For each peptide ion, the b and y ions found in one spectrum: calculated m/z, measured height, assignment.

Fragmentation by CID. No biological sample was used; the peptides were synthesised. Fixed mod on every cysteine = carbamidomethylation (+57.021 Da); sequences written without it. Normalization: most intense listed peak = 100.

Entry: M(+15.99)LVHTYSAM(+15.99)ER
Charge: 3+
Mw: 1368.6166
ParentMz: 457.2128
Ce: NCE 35
peakList:
  451.197: 100  # y3
  555.256: 52  # y9++
  609.266: 37  # y5
  437.192: 16  # y7++
  611.798: 16  # y10++
  424.702: 15  # b7++
  522.234: 14  # y4
  261.127: 13  # b2
  305.137: 12  # y5++
  381.186: 12  # b6++
  497.254: 8  # b4
  505.722: 8  # y8++
  598.302: 5  # b5
  304.162: 4  # y2
  299.655: 3  # b5++
  360.195: 3  # b3
  761.365: 3  # b6
  772.329: 3  # y6
  175.119: 2  # y1
  226.102: 2  # y3++
  386.668: 2  # y6++
  249.131: 1  # b4++
  533.738: 1  # b9++
  873.377: 1  # y7

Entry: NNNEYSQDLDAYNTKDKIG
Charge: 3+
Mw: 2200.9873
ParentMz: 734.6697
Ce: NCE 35
peakList:
  865.915: 100  # y15++
  987.458: 85  # y17++
  784.384: 69  # y14++
  930.437: 60  # y16++
  619.325: 29  # y11++
  676.838: 20  # y12++
  472.179: 12  # b4
  562.783: 9  # y10++
  505.269: 8  # y9++
  229.093: 5  # b2
  469.751: 4  # y8++
  635.242: 4  # b5
  661.388: 4  # y6
  740.868: 4  # y13++
  775.431: 4  # y7
  1007.443: 4  # b17++
  343.136: 3  # b3
  388.219: 3  # y7++
  943.395: 3  # b16++
  1009.531: 3  # y9
  1044.479: 3  # y18++
  317.218: 2  # y3
  432.245: 2  # y4
  560.340: 2  # y5
  722.274: 2  # b6
  938.494: 2  # y8
  965.360: 2  # b8
  850.333: 1  # b7
  1124.558: 1  # y10
  1193.471: 1  # b10

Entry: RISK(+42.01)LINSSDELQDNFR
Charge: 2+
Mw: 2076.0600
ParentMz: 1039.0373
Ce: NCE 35
peakList:
  921.442: 100  # y7
  1156.632: 76  # b10
  436.230: 74  # y3
  792.400: 33  # y6
  904.445: 22  # y15++
  1641.844: 21  # b14
  1285.675: 20  # b11
  867.541: 16  # b7
  753.498: 10  # b6
  1210.533: 9  # y10
  1398.759: 8  # b12
  1123.501: 7  # y9
  1324.576: 7  # y11
  551.257: 6  # y4
  954.573: 6  # b8
  640.414: 5  # b5
  878.447: 5  # b15++
  527.330: 4  # b4
  679.316: 4  # y5
  960.987: 4  # y16++
  1526.817: 4  # b13
  357.224: 3  # b3
  662.792: 3  # y11++
  699.883: 3  # b12++
  1437.661: 3  # y12
  518.738: 2  # y8++
  775.876: 2  # y13++
  821.426: 2  # b14++
  1550.745: 2  # y13
  1755.887: 2  # b15
  1807.882: 2  # y15
  322.187: 1  # y2
  1902.956: 1  # b16

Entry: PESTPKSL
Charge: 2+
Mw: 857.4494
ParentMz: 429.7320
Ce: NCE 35
peakList:
  632.361: 100  # y6
  640.330: 56  # b6
  227.103: 54  # b2
  219.134: 37  # y2
  444.282: 36  # y4
  415.182: 34  # b4
  364.185: 27  # b7++
  761.404: 20  # y7
  320.669: 11  # b6++
  545.329: 10  # y5
  314.135: 9  # b3
  347.229: 6  # y3
  512.235: 6  # b5
  727.362: 5  # b7
  132.102: 4  # y1

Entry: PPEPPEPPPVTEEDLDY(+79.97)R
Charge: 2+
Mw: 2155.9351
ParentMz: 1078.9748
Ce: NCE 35
peakList:
  1510.646: 100  # y12
  917.401: 83  # y15++
  647.304: 64  # b6
  1511.690: 47  # b14
  418.149: 34  # y2
  1739.801: 29  # b16
  1030.448: 27  # y17++
  1413.593: 22  # y11
  646.260: 20  # y4
  1316.541: 17  # y10
  1037.530: 15  # b10
  1120.419: 15  # y8
  755.827: 14  # y12++
  1833.794: 13  # y15
  324.155: 11  # b3
  761.287: 9  # y5
  868.874: 8  # y14++
  1736.741: 8  # y14
  981.922: 7  # y16++
  1396.663: 7  # b13
  744.356: 6  # b7
  1138.578: 6  # b11
  1267.620: 6  # b12
  707.300: 5  # y11++
  841.409: 5  # b8
  938.462: 5  # b9
  1019.372: 5  # y7
  890.329: 4  # y6
  421.208: 3  # b4
  518.261: 3  # b5
  533.176: 3  # y3
  820.348: 3  # y13++
  1624.774: 3  # b15
  658.774: 2  # y10++
  1219.488: 2  # y9
  1639.689: 2  # y13
  1982.831: 2  # b17
  610.248: 1  # y9++

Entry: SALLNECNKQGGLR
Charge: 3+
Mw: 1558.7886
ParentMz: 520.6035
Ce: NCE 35
peakList:
  701.367: 100  # y12++
  644.825: 78  # y11++
  588.283: 37  # y10++
  272.160: 13  # b3
  402.246: 11  # y4
  531.261: 8  # y9++
  385.245: 7  # b4
  579.782: 7  # b10++
  693.346: 6  # b13++
  466.740: 5  # y8++
  530.305: 5  # y5
  636.804: 5  # b12++
  159.076: 3  # b2
  386.725: 3  # y7++
  499.287: 3  # b5
  329.703: 2  # y6++
  345.224: 2  # y3
  736.886: 2  # y13++
  608.293: 1  # b11++
  628.330: 1  # b6

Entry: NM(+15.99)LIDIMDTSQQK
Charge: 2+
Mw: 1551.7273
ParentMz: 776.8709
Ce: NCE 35
peakList:
  1065.488: 100  # y9
  837.377: 68  # y7
  706.337: 39  # y6
  1178.572: 36  # y10
  375.170: 34  # b3
  1291.656: 30  # y11
  950.461: 25  # y8
  488.254: 24  # b4
  716.365: 23  # b6
  603.281: 21  # b5
  262.086: 19  # b2
  591.310: 19  # y5
  490.262: 16  # y4
  847.405: 15  # b7
  1063.480: 10  # b9
  962.432: 9  # b8
  1406.629: 7  # b12
  403.230: 6  # y3
  719.849: 6  # y12++
  1150.512: 5  # b10
  533.248: 4  # y9++
  646.332: 4  # y11++
  1278.570: 4  # b11
  419.192: 3  # y7++
  275.171: 2  # y2
  589.790: 1  # y10++

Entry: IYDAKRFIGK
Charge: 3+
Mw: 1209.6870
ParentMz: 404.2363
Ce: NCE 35
peakList:
  467.777: 100  # y8++
  549.309: 94  # y9++
  277.155: 12  # b2
  410.264: 9  # y7++
  392.182: 4  # b3
  374.211: 3  # b6++
  532.798: 2  # b9++
  204.134: 1  # y2
  310.698: 1  # y5++

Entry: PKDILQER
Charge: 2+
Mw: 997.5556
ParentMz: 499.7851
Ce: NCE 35
peakList:
  773.415: 100  # y6
  451.259: 39  # y7++
  545.304: 34  # y4
  658.388: 30  # y5
  226.155: 25  # b2
  432.220: 19  # y3
  341.182: 16  # b3
  454.266: 13  # b4
  175.119: 12  # y1
  567.350: 8  # b5
  824.451: 7  # b7
  901.510: 7  # y7
  304.162: 5  # y2
  695.409: 4  # b6
  387.211: 2  # y6++
  412.729: 2  # b7++
  273.156: 1  # y4++
  329.698: 1  # y5++

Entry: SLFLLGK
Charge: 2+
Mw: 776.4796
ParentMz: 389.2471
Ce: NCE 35
peakList:
  577.371: 100  # y5
  201.123: 31  # b2
  430.302: 8  # y4
  348.192: 5  # b3
  317.218: 4  # y3
  204.134: 3  # y2
  289.189: 2  # y5++
  345.731: 2  # y6++
  461.276: 2  # b4
  574.360: 2  # b5

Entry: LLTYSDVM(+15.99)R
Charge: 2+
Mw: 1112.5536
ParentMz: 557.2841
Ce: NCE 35
peakList:
  887.393: 100  # y7
  623.282: 32  # y5
  786.345: 30  # y6
  444.200: 23  # y7++
  227.175: 22  # b2
  328.223: 11  # b3
  536.250: 8  # y4
  491.286: 5  # b4
  421.223: 4  # y3
  500.742: 4  # y8++
  322.154: 3  # y2
  578.318: 2  # b5
  693.345: 2  # b6
  939.449: 2  # b8
  1000.477: 2  # y8

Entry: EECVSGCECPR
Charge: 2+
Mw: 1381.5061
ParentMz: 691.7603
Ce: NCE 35
peakList:
  865.329: 100  # y7
  778.297: 45  # y6
  432.202: 26  # y3
  272.172: 21  # y2
  562.718: 18  # y9++
  561.245: 12  # y4
  721.276: 12  # y5
  964.398: 12  # y8
  518.192: 7  # b4
  1111.349: 7  # b9
  605.224: 6  # b5
  951.318: 6  # b8
  419.123: 5  # b3
  1124.428: 5  # y9
  433.168: 2  # y7++
  627.239: 2  # y10++
  662.245: 2  # b6
  259.092: 1  # b2
  822.276: 1  # b7

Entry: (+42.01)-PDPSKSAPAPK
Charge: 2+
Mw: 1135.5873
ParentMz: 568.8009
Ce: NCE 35
peakList:
  441.756: 100  # y9++
  244.166: 24  # y2
  882.504: 15  # y9
  412.255: 11  # y4
  893.436: 10  # b9
  483.293: 9  # y5
  997.531: 7  # y10
  698.420: 6  # y7
  725.346: 5  # b7
  785.452: 5  # y8
  499.269: 3  # y10++
  990.489: 3  # b10
  255.098: 2  # b2
  315.203: 2  # y3
  349.713: 2  # y7++
  393.229: 2  # y8++
  439.182: 2  # b4
  654.309: 2  # b6
  327.658: 1  # b6++
  352.150: 1  # b3
  411.703: 1  # b8++
  495.748: 1  # b10++